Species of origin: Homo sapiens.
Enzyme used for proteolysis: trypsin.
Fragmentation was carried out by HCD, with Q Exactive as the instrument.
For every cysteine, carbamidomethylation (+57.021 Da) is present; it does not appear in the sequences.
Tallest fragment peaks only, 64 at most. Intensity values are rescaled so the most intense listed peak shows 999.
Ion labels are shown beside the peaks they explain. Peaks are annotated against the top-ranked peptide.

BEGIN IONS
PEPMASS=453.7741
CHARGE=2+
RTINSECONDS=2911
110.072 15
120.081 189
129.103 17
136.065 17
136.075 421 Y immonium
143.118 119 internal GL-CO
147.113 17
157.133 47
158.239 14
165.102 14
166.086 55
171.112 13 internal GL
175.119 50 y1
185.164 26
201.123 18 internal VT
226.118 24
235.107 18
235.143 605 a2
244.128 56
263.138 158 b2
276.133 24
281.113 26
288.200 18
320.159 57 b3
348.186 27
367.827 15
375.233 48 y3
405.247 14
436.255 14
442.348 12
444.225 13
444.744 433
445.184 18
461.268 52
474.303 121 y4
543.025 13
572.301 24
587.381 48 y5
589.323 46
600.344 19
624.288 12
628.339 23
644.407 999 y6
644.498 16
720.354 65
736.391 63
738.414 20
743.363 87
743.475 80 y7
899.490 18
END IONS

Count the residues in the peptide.
Length: 8 residues.

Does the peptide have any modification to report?
None to report.

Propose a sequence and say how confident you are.
YVGLVTVR
Confidence in the match: confident, 99%
Next best: none close

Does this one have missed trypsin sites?
Zero.